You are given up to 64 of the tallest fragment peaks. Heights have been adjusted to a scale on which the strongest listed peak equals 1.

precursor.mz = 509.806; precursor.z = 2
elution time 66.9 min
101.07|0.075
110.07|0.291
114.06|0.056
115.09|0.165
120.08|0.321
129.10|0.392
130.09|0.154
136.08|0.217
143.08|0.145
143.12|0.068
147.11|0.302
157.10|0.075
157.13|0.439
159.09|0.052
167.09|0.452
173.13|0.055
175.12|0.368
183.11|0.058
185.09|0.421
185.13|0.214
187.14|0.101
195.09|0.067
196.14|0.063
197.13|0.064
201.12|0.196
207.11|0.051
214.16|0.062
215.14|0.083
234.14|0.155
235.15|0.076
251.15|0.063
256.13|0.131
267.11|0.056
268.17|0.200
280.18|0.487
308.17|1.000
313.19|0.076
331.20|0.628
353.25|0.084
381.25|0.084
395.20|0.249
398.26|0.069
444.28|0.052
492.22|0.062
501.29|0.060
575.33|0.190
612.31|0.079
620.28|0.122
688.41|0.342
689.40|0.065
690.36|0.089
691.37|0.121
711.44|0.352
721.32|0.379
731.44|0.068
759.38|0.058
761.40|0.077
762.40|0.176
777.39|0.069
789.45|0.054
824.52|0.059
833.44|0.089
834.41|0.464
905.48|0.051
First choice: H(cam)LPGLLPSK, likely / (cam)-HLPGLLPSK, unlikely
From protein: Solute carrier organic anion transporter family member 2A1 (Slco2a1, Q9EPT5)
Residues: 146-154
Neutral mass: 1017.597 Da
Explained peaks (top candidate): imm(H) at 110.07 | y1-H2O at 129.10 | y1-NH3 at 130.09 | y1 at 147.11 | PS-CO internal at 157.10 | a1 at 167.09 | PS internal at 185.09 | y2 at 234.14 | LPG internal at 268.17 | a2 at 280.18 | b2 at 308.17 | y3-H2O at 313.19 | y3 at 331.20 | LPGL internal at 381.25 | y4 at 444.28 | precursor-NH3^2+ at 501.29 | b5 at 575.33 | b6 at 688.41 | y7 at 711.44 | y8 at 824.52

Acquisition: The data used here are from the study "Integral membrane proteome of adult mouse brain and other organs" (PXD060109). The sample under study is from Mus musculus. Conditions of this sample: genotype: wild type; material: lung; extract: integral membrane fraction (carbonate-extracted); time: adult. enzyme=trypsin.